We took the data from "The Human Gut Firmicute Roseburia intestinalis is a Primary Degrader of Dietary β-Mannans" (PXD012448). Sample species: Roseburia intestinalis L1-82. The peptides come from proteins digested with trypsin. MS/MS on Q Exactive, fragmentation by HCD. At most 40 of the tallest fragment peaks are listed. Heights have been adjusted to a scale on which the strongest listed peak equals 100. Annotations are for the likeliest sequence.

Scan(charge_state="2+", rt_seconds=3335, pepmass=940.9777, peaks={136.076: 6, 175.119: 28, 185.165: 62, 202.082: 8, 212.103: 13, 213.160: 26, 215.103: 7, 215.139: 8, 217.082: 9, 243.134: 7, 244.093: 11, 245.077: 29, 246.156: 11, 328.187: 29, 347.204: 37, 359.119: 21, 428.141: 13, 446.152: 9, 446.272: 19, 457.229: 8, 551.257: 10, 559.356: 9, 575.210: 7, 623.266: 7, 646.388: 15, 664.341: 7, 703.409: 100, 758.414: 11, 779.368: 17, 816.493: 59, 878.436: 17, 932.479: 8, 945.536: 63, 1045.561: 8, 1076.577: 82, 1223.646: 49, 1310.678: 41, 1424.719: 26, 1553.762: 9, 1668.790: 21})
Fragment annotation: 175.119 -> y1 +R, 246.156 -> y2 +A, 347.204 -> y3 +T, 446.272 -> y4 +V, 559.356 -> y5 +L, 646.388 -> y6 +S, 703.409 -> y7 +G, 816.493 -> y8 +I, 945.536 -> y9 +E, 1076.577 -> y10 +M, 1223.646 -> y11 +F, 1310.678 -> y12 +S, 1424.719 -> y13 +N, 1553.762 -> y14 +E, 1668.790 -> y15 +D, 213.160 -> b2 +LV, 328.187 -> b3 +D, 457.229 -> b4 +E, 185.165 -> a2, 202.082 -> internal NS, 215.103 -> internal VD, 215.139 -> internal EI-CO, 217.082 -> internal DE-CO, 243.134 -> internal EI, 244.093 -> internal EN, 245.077 -> internal DE, 359.119 -> internal DEN, 446.152 -> internal DENS
Match: LVDENSFMEIGSLVTAR (confidence 99%)
Mods: none | Formula: C81H133N21O28S | Mass error: +3.1 ppm | Cleavages seen: 15 of 16 | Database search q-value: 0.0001 | Neutral mass: 1879.941 Da